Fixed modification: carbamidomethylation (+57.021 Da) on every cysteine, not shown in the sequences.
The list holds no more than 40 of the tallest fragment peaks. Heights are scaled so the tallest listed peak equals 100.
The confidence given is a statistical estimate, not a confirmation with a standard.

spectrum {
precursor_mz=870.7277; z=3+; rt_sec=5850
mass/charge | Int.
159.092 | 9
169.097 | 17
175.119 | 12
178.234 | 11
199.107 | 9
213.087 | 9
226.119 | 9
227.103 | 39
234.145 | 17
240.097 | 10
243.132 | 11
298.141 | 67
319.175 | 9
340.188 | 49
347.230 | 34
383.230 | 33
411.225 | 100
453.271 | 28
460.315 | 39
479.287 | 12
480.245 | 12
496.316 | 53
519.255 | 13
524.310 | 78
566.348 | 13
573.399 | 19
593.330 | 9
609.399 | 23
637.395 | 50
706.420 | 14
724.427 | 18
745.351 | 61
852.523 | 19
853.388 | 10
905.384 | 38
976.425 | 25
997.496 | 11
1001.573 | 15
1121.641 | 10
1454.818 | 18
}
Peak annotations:
y1 +R	175.12
y3 +GS	319.18
y5 +AE	519.26
y7 +PE	745.35
y8 +C	905.38
y9 +A	976.43
b2-H2O	240.10
b17-H3PO4^2	997.50
Candidates, best first:
1. EQS(ph)PLLHLDLFNFACPEAEGSR, probability 0.90
Modified residues: phosphorylation on S3
Error: -0.3 ppm
Bond coverage: 6 of 21
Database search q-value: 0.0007
Protein match: Coiled-coil domain-containing protein 177 (Ccdc177, Q3UHB8)
Precursor neutral mass: 2609.161 Da

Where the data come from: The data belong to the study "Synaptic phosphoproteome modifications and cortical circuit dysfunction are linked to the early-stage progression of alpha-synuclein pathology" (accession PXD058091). Source species: Mus musculus. Sample conditions: strain: C57; material: sensorimotor cortex homogenate; treatment: alpha-synuclein preformed fibrils; time: 3 months post-injection; extract: phosphopeptide enrichment (PolyMAC). enzyme=trypsin. Peptides were fragmented with HCD and the spectra were recorded on Orbitrap Fusion Lumos.